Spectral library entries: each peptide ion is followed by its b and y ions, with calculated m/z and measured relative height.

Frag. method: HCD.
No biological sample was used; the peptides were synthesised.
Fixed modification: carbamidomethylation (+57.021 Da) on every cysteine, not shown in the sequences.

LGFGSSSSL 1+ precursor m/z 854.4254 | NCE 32
132.102 -- 13 = y1+
171.113 -- 25 = b2+
219.134 -- 100 = y2+
306.166 -- 52 = y3+
318.181 -- 37 = b3+
375.203 -- 46 = b4+
393.198 -- 20 = y4+
462.235 -- 53 = b5+
480.230 -- 31 = y5+
537.251 -- 50 = y6+
549.267 -- 22 = b6+
636.299 -- 14 = b7+
684.320 -- 48 = y7+
723.331 -- 24 = b8+
741.341 -- 35 = y8+

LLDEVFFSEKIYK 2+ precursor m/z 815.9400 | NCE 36
147.113 -- 30 = y1+
227.175 -- 65 = b2+
310.176 -- 53 = y2+
342.202 -- 100 = b3+
423.260 -- 23 = y3+
471.245 -- 46 = b4+
531.287 -- 9 = y8++
551.355 -- 43 = y4+
570.313 -- 7 = b5+
580.821 -- 2 = y9++
680.398 -- 16 = y5+
702.856 -- 2 = y11++
717.382 -- 5 = b6+
767.430 -- 51 = y6+
914.498 -- 66 = y7+
1061.567 -- 89 = y8+
1160.635 -- 24 = y9+
1208.620 -- 3 = b10+
1289.678 -- 12 = y10+
1321.704 -- 5 = b11+
1404.705 -- 26 = y11+

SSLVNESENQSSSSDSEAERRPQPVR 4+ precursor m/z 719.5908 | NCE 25
175.071 -- 2 = b2+
175.119 -- 1 = y1+
288.155 -- 16 = b3+
387.224 -- 9 = b4+
442.241 -- 1 = y11+++
454.780 -- 1 = y7++
501.267 -- 2 = b5+
596.626 -- 1 = y16+++
630.309 -- 3 = b6+
639.312 -- 1 = y17+++
662.858 -- 2 = y11++
677.326 -- 7 = y18+++
717.341 -- 1 = b7+
720.341 -- 40 = y19+++
749.351 -- 40 = y20+++
792.365 -- 22 = y21+++
793.021 -- 18 = b22+++
807.403 -- 1 = y14++
830.380 -- 100 = y22+++
850.919 -- 1 = y15++
863.403 -- 39 = y23+++
868.059 -- 1 = b24+++
894.435 -- 1 = y16++
901.081 -- 7 = b25+++
901.097 -- 7 = y24+++
930.108 -- 1 = y25+++
1015.486 -- 1 = y18++
1123.523 -- 1 = y20++

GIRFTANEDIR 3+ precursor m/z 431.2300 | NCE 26
164.111 -- 1 = b3++
171.113 -- 2 = b2+
175.119 -- 20 = y1+
202.119 -- 1 = y3++
266.640 -- 1 = y4++
288.169 -- 6 = b5++
288.203 -- 100 = y2+
323.661 -- 3 = y5++
323.687 -- 2 = b6++
327.214 -- 9 = b3+
380.709 -- 1 = b7++
403.230 -- 36 = y3+
445.230 -- 2 = b8++
474.282 -- 7 = b4+
532.273 -- 37 = y4+
561.289 -- 11 = y9++
575.330 -- 28 = b5+
646.315 -- 43 = y5+
717.353 -- 8 = y6+
760.410 -- 13 = b7+
1004.480 -- 1 = b9+

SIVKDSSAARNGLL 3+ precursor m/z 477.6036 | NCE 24
132.102 -- 67 = y1+
201.123 -- 36 = b2+
245.186 -- 1 = y2+
300.192 -- 8 = b3+
394.711 -- 1 = b8++
508.280 -- 5 = b10++
543.314 -- 2 = b5+
565.302 -- 4 = b11++
566.309 -- 7 = y11++
572.352 -- 6 = y5+
593.812 -- 71 = b12++
615.844 -- 56 = y12++
630.346 -- 2 = b6+
643.389 -- 15 = y6+
650.354 -- 100 = b13++
714.426 -- 6 = y7+
717.378 -- 3 = b7+
788.415 -- 2 = b8+
801.458 -- 1 = y8+
1003.517 -- 5 = y10+

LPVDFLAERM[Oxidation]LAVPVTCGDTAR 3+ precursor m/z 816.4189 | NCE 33
175.119 -- 11 = y1+
211.144 -- 23 = b2+
310.213 -- 5 = b3+
347.204 -- 15 = y3+
390.669 -- 4 = y7++
425.239 -- 9 = b4+
488.729 -- 38 = y9++
519.252 -- 6 = y5+
538.264 -- 22 = y10++
572.308 -- 8 = b5+
594.808 -- 19 = b10++
630.324 -- 21 = y12++
651.350 -- 11 = b11++
679.283 -- 9 = y6+
686.868 -- 10 = b12++
780.331 -- 33 = y7+
879.399 -- 10 = y8+
881.932 -- 9 = y16++
938.474 -- 9 = y17++
976.452 -- 100 = y9+
1012.009 -- 5 = y18++
1069.522 -- 16 = y19++
1075.520 -- 13 = y10+
1119.056 -- 14 = y20++
1146.557 -- 7 = y11+
1167.583 -- 4 = y21++
1259.641 -- 7 = y12+
1372.729 -- 6 = b12+
1471.798 -- 5 = b13+

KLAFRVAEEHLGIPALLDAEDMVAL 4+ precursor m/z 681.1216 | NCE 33
132.102 -- 48 = y1+
203.139 -- 66 = y2+
451.254 -- 8 = b12+++
488.949 -- 6 = b13+++
544.979 -- 29 = b15+++
582.674 -- 19 = b16+++
591.325 -- 11 = b10++
620.368 -- 6 = b17+++
647.867 -- 10 = b11++
658.711 -- 72 = b18+++
676.378 -- 45 = b12++
682.390 -- 7 = b19+++
725.404 -- 4 = b20+++
732.920 -- 100 = b13++
763.746 -- 10 = b21+++
781.446 -- 7 = b14++
816.965 -- 73 = b15++
873.507 -- 89 = b16++
915.541 -- 5 = b8+
930.049 -- 32 = b17++
987.562 -- 39 = b18++
1023.081 -- 14 = b19++
1131.594 -- 3 = y21++
1145.115 -- 44 = b21++
1210.636 -- 5 = b22++
1464.832 -- 5 = b13+

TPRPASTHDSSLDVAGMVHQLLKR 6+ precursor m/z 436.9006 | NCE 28
175.119 -- 9 = y1+
303.214 -- 4 = y2+
342.208 -- 4 = y8+++
361.215 -- 10 = y9+++
384.894 -- 11 = y10+++
397.753 -- 34 = y6++
416.298 -- 5 = y3+
447.288 -- 27 = y7++
455.885 -- 7 = b13+++
482.236 -- 10 = b9++
512.808 -- 13 = y8++
525.752 -- 13 = b10++
529.382 -- 6 = y4+
541.319 -- 100 = y9++
569.268 -- 32 = b11++
576.837 -- 58 = y10++
625.810 -- 12 = b12++
657.441 -- 17 = y5+
683.323 -- 87 = b13++
732.857 -- 7 = b14++
794.500 -- 15 = y6+
893.568 -- 5 = y7+

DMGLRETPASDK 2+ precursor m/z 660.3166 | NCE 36
147.113 -- 100 = y1+
247.075 -- 8 = b2+
262.140 -- 63 = y2+
304.096 -- 10 = b3+
349.172 -- 39 = y3+
420.209 -- 10 = y4+
517.262 -- 30 = y5+
602.803 -- 73 = y11++
618.309 -- 10 = y6+
702.324 -- 10 = b6+
803.372 -- 60 = b7+
971.461 -- 48 = b9+
1058.494 -- 46 = b10+
1073.559 -- 11 = y10+
1173.521 -- 58 = b11+

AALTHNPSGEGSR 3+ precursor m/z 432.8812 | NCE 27
143.081 -- 46 = b2+
175.119 -- 4 = y1+
256.166 -- 4 = b3+
262.151 -- 2 = y2+
304.661 -- 3 = b6++
319.172 -- 31 = y3+
345.164 -- 20 = y7++
396.704 -- 2 = b8++
402.186 -- 2 = y8++
448.215 -- 13 = y4+
470.715 -- 63 = y9++
494.272 -- 2 = b5+
505.237 -- 98 = y5+
521.239 -- 54 = y10++
577.781 -- 100 = y11++
592.269 -- 22 = y6+
608.315 -- 28 = b6+
613.300 -- 50 = y12++
689.321 -- 93 = y7+
792.400 -- 1 = b8+
803.364 -- 47 = y8+
849.421 -- 2 = b9+
940.423 -- 6 = y9+
1041.471 -- 1 = y10+

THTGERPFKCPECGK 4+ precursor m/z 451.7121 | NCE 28
147.113 -- 8 = y1+
204.134 -- 4 = y2+
239.114 -- 57 = b2+
295.634 -- 21 = y5++
340.162 -- 5 = b3+
341.667 -- 5 = b6++
364.165 -- 18 = y3+
374.841 -- 1 = y9+++
375.649 -- 14 = y6++
390.193 -- 5 = b7++
405.529 -- 16 = b10+++
426.874 -- 2 = y10+++
437.880 -- 1 = b11+++
439.697 -- 2 = y7++
463.728 -- 4 = b8++
480.894 -- 3 = b12+++
488.896 -- 13 = y12+++
493.208 -- 8 = y4+
513.231 -- 3 = y8++
522.578 -- 100 = y13+++
526.226 -- 3 = b5+
527.775 -- 10 = b9++
534.238 -- 2 = b13+++
561.757 -- 9 = y9++
568.264 -- 15 = y14+++
590.260 -- 65 = y5+
607.790 -- 3 = b10++
639.808 -- 2 = y10++
704.329 -- 3 = y11++
732.840 -- 8 = y12++
750.291 -- 8 = y6+
783.364 -- 1 = y13++

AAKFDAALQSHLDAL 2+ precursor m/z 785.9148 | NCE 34
132.102 -- 9 = y1+
143.081 -- 21 = b2+
203.139 -- 18 = y2+
271.176 -- 33 = b3+
318.166 -- 5 = y3+
338.177 -- 28 = b7++
418.245 -- 100 = b4+
502.264 -- 5 = b10++
533.272 -- 54 = b5+
568.309 -- 62 = y5+
570.793 -- 13 = b11++
604.309 -- 27 = b6+
655.341 -- 52 = y6+
675.346 -- 30 = b7+
684.849 -- 32 = b13++
714.878 -- 14 = y13++
720.367 -- 14 = b14++
783.400 -- 27 = y7+
788.430 -- 19 = b8+
896.484 -- 25 = y8+
916.489 -- 11 = b9+
967.521 -- 24 = y9+
1003.521 -- 14 = b10+
1038.558 -- 31 = y10+
1140.580 -- 7 = b11+
1153.585 -- 43 = y11+
1300.653 -- 53 = y12+
1368.691 -- 4 = b13+
1428.748 -- 4 = y13+

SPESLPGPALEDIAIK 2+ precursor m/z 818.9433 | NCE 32
147.113 -- 3 = y1+
185.092 -- 12 = b2+
260.197 -- 3 = y2+
314.135 -- 20 = b3+
331.234 -- 3 = y3+
401.167 -- 25 = b4+
444.318 -- 4 = y4+
485.284 -- 4 = y9++
513.795 -- 1 = y10++
514.251 -- 11 = b5+
559.345 -- 3 = y5+
562.322 -- 12 = y11++
611.304 -- 1 = b6+
618.864 -- 2 = y12++
668.325 -- 1 = b7+
688.388 -- 3 = y6+
801.472 -- 3 = y7+
872.509 -- 1 = y8+
969.562 -- 7 = y9+
1026.583 -- 8 = y10+
1123.636 -- 100 = y11+
1193.568 -- 1 = b12+
1236.720 -- 4 = y12+
1306.652 -- 1 = b13+
1323.752 -- 4 = y13+
1377.690 -- 1 = b14+
1452.794 -- 1 = y14+

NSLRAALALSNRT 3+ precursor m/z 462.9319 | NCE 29
120.066 -- 2 = y1+
202.082 -- 4 = b2+
236.137 -- 1 = b4++
239.124 -- 2 = y4++
271.656 -- 2 = b5++
276.167 -- 2 = y2+
295.666 -- 8 = y5++
307.174 -- 9 = b6++
315.166 -- 1 = b3+
331.185 -- 1 = y6++
363.716 -- 4 = b7++
387.727 -- 1 = y7++
390.210 -- 14 = y3+
399.235 -- 3 = b8++
455.777 -- 1 = b9++
471.267 -- 3 = b4+
477.242 -- 100 = y4+
499.293 -- 2 = b10++
536.815 -- 4 = y10++
542.305 -- 4 = b5+
590.326 -- 51 = y5+
593.357 -- 19 = y11++
613.342 -- 30 = b6+
634.365 -- 1 = b12++
636.873 -- 15 = y12++
661.363 -- 32 = y6+
726.426 -- 24 = b7+
774.447 -- 4 = y7+
797.463 -- 30 = b8+
845.484 -- 1 = y8+
910.547 -- 1 = b9+
916.521 -- 1 = y9+